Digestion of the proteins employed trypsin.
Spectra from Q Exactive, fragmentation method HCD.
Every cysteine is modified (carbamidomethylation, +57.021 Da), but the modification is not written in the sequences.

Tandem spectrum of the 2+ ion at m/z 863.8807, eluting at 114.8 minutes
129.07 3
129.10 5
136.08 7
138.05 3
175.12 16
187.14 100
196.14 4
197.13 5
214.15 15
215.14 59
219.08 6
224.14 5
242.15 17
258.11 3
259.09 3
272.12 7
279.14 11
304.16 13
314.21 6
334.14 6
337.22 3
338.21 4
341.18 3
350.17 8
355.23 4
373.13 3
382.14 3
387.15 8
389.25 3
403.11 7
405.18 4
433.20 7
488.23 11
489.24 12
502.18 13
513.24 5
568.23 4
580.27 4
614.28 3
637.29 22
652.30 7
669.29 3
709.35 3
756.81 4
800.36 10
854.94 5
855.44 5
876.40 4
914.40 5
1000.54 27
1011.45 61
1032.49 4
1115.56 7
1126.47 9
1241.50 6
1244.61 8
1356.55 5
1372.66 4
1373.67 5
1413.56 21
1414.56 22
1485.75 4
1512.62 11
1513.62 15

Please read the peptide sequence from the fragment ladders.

The precursor has m/z 863.8807 and charge 2+, which gives a neutral mass of 1725.747 Da.

In the y series, reading runs from the C-terminus and begins at water plus a proton (19.018):
y1 175.12: +156.10 = R
y2 304.16: +129.04 = E
y3 433.20: +129.04 = E
y4 580.27: +147.07 = F
y5 637.29: +57.02 = G
y6 800.36: +163.07 = Y
y7 914.40: +114.04 = N
y8 1011.45: +97.05 = P
y9 1126.47: +115.02 = D
y10 1241.50: +115.03 = D
y12 1413.56: +172.06 = possibly D + G
y13 1512.62: +99.06 = V
Final y -> MH+: 214.13 = possibly L/I + T

Here is the b series, read from the N-terminus and starting from a proton (1.007):
b2 215.14: +214.13 = possibly L/I + T
b3 314.21: +99.07 = V

The steps fix [214.13]V[172.06]DDPNYGFEER, where a mass stands for residues that they leave open.

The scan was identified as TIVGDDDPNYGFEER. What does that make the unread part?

Gap 214.13 -> TI (214.132)
Gap 172.06 -> GD (172.048)
Whole peptide: calculated 1725.748 Da, measured 1725.747.

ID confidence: 99%
Ion assignments: 175.12 (y1) | 304.16 (y2) | 433.20 (y3) | 580.27 (y4) | 637.29 (y5) | 800.36 (y6) | 914.40 (y7) | 1011.45 (y8) | 1126.47 (y9) | 1241.50 (y10) | 1413.56 (y12) | 1512.62 (y13) | 756.81 (y13++) | 215.14 (b2) | 314.21 (b3) | 197.13 (b2-H2O) | 187.14 (a2) | 259.09 (int(EE)) | 272.12 (int(VGD)) | 334.14 (int(GFE)) | 387.15 (int(VGDD)) | 403.11 (int(GDDD)) | 136.08 (immonium Y) | 1414.56 (y12 M+1) | 1513.62 (y13 M+1)